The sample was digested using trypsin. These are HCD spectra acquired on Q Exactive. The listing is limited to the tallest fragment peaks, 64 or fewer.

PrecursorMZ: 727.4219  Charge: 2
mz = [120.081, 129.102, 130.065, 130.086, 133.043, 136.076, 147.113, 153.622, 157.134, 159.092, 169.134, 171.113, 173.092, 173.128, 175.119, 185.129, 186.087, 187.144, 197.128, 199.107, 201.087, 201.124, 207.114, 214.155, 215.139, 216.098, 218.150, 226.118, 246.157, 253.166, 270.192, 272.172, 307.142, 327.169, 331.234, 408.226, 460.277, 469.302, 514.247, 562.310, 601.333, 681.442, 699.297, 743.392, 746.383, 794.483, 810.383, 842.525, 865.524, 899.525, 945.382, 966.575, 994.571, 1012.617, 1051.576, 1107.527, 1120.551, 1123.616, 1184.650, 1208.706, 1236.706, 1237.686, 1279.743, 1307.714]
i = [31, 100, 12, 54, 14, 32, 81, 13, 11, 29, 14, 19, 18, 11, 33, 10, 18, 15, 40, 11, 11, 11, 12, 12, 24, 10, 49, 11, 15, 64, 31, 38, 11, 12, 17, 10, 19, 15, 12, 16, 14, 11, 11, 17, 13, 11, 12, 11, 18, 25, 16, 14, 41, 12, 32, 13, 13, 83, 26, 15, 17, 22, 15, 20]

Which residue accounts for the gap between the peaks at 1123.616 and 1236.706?
Subtraction gives 113.090, which matches the residue mass of leucine or isoleucine (L/I) (113.084).

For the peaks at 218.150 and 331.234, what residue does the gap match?
The observed gap, 113.084, agrees with the residue mass of leucine or isoleucine (L/I), 113.084.

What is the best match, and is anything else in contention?
1. IRPVLTNAEELAK | 0.99

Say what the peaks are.
129.102	y1-H2O
1123.616	b10
147.113	y1
253.166	b2-NH3
130.086	y1-NH3
218.150	y2
994.571	b9
270.192	b2
1184.650	y11
460.277	y4
865.524	b8
1236.706	b11
331.234	y3
562.310	b10++
1208.706	a11
966.575	a9
201.124	y2-NH3
794.483	b7

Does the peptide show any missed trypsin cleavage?
Zero missed sites.